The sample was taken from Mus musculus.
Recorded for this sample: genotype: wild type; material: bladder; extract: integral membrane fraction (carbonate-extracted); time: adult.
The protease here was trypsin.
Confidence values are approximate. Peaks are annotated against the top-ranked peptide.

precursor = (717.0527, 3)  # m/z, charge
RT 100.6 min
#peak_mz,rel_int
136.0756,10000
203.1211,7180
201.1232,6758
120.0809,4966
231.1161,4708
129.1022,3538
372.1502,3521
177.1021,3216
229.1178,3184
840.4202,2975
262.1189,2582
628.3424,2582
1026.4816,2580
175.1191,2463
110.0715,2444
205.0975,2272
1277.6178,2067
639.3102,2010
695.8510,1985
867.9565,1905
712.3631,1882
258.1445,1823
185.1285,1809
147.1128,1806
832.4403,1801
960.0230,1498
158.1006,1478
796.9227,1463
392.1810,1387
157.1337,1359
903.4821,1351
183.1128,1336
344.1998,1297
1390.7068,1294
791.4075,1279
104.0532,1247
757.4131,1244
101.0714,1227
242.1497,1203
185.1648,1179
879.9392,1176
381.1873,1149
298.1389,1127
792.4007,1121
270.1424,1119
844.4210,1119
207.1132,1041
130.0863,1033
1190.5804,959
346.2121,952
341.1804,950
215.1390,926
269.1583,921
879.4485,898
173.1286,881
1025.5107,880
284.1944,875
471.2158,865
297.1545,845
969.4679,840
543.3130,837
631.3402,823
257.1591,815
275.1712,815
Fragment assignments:
- 203.12: a2
- 231.12: b2
- 129.10: y1-H2O
- 110.07: H immonium
- 867.96: y16++
- 258.14: y2-NH3
- 147.11: y1
- 832.44: y15++
- 960.02: y18++
- 796.92: y14++
- 903.48: y17++
- 344.20: b3
- 104.05: M immonium
- 101.07: Q immonium
- 130.09: y1-NH3
- 346.21: y3
- 284.19: int. VLA
- 631.34: y5
- 257.16: y2-H2O
- 275.17: y2
Proposed sequence: MVLAAAGGVEHQQLLD[+57.0215]LAQK [less likely, 35%] / anything else [more likely than not, 65%]
Precursor neutral mass: 2148.136 Da